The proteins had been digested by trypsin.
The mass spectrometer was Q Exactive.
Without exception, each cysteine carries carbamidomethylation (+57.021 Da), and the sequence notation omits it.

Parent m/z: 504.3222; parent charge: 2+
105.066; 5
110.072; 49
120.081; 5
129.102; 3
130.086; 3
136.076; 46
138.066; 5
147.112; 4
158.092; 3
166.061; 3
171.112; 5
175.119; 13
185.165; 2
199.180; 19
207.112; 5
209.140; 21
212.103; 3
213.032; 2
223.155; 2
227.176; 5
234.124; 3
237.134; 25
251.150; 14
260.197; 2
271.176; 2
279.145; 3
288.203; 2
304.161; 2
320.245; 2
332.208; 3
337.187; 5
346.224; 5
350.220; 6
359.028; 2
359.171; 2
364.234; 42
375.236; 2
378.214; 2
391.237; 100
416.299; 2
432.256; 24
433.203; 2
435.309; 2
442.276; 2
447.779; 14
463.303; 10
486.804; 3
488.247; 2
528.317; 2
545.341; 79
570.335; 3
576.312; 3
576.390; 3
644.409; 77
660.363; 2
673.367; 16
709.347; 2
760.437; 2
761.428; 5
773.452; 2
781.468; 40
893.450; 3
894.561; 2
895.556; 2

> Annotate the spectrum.
y1 +R: 175.119
y2 +I: 288.203
y3 +S: 375.236
y4 +G: 432.256
y5 +L: 545.341
y6 +V: 644.409
y7 +H: 781.468
y7++: 391.237
y8++ +L: 447.779
b2 +IL: 227.176
b3 +H: 364.234
b4 +V: 463.303
b5 +L: 576.390
y1-NH3: 158.092
y2-NH3: 271.176
y5-NH3: 528.317
b3-H2O: 346.224
a2: 199.180
a4: 435.309
int LG: 171.112
int HV-CO: 209.140
int LH-CO: 223.155
int HV: 237.134
int LH: 251.150
int LHV: 350.220
H immonium: 110.072

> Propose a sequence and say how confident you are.
ILHVLGSIR (0.99)

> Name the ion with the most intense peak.
m/z 391.237 is identified as y7++, representing the last 7 residues (HVLGSIR), charge 2+.

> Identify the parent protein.
Actin-related protein 10 (Actr10, Q9QZB7), residues 255 to 263.

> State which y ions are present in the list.
y1, y2, y3, y4, y5, y6, y7 and y8.

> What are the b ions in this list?
b2, b3, b4 and b5.